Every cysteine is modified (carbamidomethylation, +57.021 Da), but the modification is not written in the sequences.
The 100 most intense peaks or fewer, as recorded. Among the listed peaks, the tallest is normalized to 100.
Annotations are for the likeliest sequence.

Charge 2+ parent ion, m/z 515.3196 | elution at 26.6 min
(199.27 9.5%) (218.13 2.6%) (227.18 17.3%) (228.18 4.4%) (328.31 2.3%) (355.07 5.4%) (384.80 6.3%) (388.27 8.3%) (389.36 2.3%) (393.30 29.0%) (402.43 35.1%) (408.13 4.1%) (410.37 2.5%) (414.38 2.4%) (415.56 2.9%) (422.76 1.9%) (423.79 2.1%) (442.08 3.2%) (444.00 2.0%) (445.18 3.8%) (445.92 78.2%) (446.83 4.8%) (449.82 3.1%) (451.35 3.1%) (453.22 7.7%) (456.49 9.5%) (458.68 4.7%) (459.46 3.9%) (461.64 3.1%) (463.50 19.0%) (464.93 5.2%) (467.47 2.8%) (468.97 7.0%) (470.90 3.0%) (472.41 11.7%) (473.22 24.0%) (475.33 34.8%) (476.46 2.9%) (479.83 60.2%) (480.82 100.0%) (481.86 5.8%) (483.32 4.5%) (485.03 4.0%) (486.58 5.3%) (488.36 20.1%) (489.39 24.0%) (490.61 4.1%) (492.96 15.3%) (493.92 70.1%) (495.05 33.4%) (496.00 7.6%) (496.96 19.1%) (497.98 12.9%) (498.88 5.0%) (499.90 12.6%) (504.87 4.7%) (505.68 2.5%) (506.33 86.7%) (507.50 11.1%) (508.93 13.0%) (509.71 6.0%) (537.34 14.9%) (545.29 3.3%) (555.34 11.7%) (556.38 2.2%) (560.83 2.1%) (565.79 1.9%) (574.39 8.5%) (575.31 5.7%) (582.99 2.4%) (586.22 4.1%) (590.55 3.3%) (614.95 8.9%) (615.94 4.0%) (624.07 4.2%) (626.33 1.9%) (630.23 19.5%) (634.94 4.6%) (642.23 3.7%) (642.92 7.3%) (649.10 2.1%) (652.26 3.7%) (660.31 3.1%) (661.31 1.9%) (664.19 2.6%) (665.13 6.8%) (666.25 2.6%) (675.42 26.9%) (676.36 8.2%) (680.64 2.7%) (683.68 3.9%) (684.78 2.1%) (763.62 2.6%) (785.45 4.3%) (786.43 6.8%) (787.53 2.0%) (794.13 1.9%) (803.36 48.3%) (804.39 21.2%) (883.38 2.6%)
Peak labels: 218.13 = y(2) +AK, 388.27 = y(4) +GL, 475.33 = y(5) +S, 574.39 = y(6) +V, 675.42 = y(7) +T, 803.36 = y(8) +Q, 402.43 = y(8)++, 227.18 = b(2) +LL, 456.49 = b(4) +QT, 555.34 = b(5) +V, 785.45 = y(8)-H2O, 537.34 = b(5)-H2O, 199.27 = a(2), 506.33 = precursor-H2O++, 389.36 = y(4) isotope, 476.46 = y(5) isotope, 676.36 = y(7) isotope, 804.39 = y(8) isotope
Putative IDs: {"LLQTVSGLAK": "99%"}
PTMs: none; Error: +1.6 ppm; Intensity explained: 30%; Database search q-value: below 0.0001; Observed mass: 1028.625 Da; Order not fixed by the main ion series: G7-L8, A9-K10

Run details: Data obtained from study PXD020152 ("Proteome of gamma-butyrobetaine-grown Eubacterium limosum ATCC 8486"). Species of origin: Eubacterium limosum. Experimental condition: strain: ATCC 8486; genome: CP019962.1; material: cells; treatment: gamma-butyrobetaine as growth substrate; dose: 50 mM; medium: defined anaerobic low salt medium. Enzyme used for proteolysis: trypsin. MS instrument: Orbitrap Fusion. Fragments were measured at unit resolution, so match them within 0.5 m/z.